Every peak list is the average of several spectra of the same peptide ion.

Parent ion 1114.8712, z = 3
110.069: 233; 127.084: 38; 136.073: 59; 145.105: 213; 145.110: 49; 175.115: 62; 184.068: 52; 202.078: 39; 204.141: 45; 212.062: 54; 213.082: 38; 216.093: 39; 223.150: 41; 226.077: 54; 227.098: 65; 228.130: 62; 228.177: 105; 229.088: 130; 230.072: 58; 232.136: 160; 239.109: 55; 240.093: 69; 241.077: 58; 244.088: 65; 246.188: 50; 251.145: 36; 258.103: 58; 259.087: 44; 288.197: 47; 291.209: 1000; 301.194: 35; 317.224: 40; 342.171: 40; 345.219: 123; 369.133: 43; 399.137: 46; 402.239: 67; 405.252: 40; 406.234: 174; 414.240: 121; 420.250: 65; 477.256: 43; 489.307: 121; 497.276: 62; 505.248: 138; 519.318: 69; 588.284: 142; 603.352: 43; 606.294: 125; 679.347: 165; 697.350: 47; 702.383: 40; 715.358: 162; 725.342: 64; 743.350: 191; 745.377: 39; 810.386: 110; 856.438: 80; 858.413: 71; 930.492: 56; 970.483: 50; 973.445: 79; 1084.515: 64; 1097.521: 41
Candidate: (itraq4)-SIC(cam)THINNISNNDK(itraq4)NNNQYMC(cam)IDK(itraq4)
Reliability: 99%
Other possibilities: none
Modified residues: an iTRAQ 4-plex tag on the N-terminus, carbamidomethylation on C3, an iTRAQ 4-plex tag on K14, carbamidomethylation on C21 and an iTRAQ 4-plex tag on K24
Formula: C129[13C]9H224N41[15N]3O46S3
Cleavages seen: 15 of 23
Order not fixed by the main ion series: I9-D13, K14-Q18
Fragment annotation:
- 291.209: y_1
- 406.234: y_2
- 519.318: y_3
- 679.347: y_4
- 810.386: y_5
- 973.445: y_6
- 858.413: y_11++
- 232.136: b_1
- 345.219: b_2
- 505.248: b_3
- 606.294: b_4
- 743.350: b_5
- 856.438: b_6
- 970.483: b_7
- 1084.515: b_8
- 588.284: b_4-H2O
- 725.342: b_5-H2O
- 204.141: a_1
- 317.224: a_2
- 477.256: a_3
- 715.358: a_5
- 184.068: internal-SN-H2O
- 202.078: internal-SN
- 223.150: internal-HI-CO
- 228.130: internal-IN
- 229.088: internal-NN
- 230.072: internal-ND
- 239.109: internal-TH
- 251.145: internal-HI
- 342.171: internal-INN
- 399.137: internal-C(cam)TH
- 110.069: imm H
- 136.073: imm Y
- 145.105: tag ion

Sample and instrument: Species of origin: Plasmodium falciparum. Precursors were fragmented using HCD.